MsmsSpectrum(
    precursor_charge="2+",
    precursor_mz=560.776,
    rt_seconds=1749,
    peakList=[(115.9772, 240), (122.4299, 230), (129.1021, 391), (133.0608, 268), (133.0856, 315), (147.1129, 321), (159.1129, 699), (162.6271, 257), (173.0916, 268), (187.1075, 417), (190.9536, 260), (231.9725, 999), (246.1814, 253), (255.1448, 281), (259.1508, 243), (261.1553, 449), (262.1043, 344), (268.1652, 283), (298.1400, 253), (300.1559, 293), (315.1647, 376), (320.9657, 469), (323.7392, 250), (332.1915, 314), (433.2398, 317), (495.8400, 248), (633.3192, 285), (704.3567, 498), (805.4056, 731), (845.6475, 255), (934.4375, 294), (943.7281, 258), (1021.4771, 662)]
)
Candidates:
#1 VSETAEATANK 99%
Modified residues: none; Monoisotopic mass: 1119.5408 Da; Bonds covered: 9 of 10; Protein: Late embryogenesis abundant protein ECP63-like domain-containing protein (LOC100786618, I1L957); Location: 295-305; Taxon: Glycine max; Residues the ladder does not order: E6-A7
Fragment assignments:
* 805.4056 = y(8)
* 159.1129 = a(2)
* 1021.4771 = y(10)
* 704.3567 = y(7)
* 261.1553 = y(2)
* 187.1075 = b(2)
* 129.1021 = y(1)-H2O
* 315.1647 = y(3)-NH3
* 147.1129 = y(1)
* 433.2398 = y(4)
* 332.1915 = y(3)
* 934.4375 = y(9)
* 633.3192 = y(6)
* 173.0916 = internal-TA
* 298.1400 = b(3)-H2O

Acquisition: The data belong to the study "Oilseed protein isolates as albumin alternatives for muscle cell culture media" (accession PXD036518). Sample conditions: organism: Glycine max; material: soybean protein isolate; extract: alkaline extraction, acid precipitation, soluble at pH 7.2, ultrafiltration 3 kDa. Digestion enzyme: trypsin. Spectra were acquired by HCD fragmentation; the instrument was Orbitrap Exploris 480.